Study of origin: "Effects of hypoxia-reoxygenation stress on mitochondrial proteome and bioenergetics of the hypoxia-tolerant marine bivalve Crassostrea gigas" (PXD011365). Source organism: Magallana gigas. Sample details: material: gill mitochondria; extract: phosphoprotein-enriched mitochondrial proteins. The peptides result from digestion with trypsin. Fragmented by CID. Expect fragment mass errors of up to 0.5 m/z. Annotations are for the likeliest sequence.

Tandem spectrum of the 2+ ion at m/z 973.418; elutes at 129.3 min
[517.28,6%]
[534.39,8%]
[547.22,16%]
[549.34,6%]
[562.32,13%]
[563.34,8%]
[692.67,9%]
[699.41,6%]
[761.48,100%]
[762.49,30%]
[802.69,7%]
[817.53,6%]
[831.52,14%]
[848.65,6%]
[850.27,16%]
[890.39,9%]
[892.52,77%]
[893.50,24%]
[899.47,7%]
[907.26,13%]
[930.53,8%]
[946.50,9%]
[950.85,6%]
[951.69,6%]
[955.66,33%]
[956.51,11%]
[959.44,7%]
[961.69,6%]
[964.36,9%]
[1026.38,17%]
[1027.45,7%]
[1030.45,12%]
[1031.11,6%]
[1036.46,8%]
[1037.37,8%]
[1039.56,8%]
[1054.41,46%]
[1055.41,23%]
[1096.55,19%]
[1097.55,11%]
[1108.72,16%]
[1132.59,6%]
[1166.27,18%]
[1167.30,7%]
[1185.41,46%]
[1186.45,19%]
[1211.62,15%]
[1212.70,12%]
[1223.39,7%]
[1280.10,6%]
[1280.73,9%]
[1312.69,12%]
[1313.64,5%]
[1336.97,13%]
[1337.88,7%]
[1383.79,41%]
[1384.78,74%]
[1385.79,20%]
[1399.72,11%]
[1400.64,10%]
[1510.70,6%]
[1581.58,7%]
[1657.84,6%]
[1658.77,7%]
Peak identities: [(549.34, "y5"), (761.48, "y7"), (892.52, "y8"), (1039.56, "y9"), (1096.55, "y10"), (1211.62, "y11"), (1312.69, "y12"), (1399.72, "y13"), (1657.84, "y15"), (547.22, "b4"), (850.27, "b7"), (907.26, "b8"), (1054.41, "b9"), (1185.41, "b10"), (1581.58, "b14"), (1036.46, "b9-H2O"), (1026.38, "a9"), (964.36, "p-H2O++"), (762.49, "y7 isotope"), (893.50, "y8 isotope"), (1055.41, "b9 isotope"), (1097.55, "y10 isotope"), (1186.45, "b10 isotope"), (1212.70, "y11 isotope"), (1313.64, "y12 isotope"), (1400.64, "y13 isotope"), (1658.77, "y15 isotope")]
Peptide call: [+57.0215]-C[+57.0215]AEESTDGFMPDLAFAK 65%
Observed mass: 1944.821 Da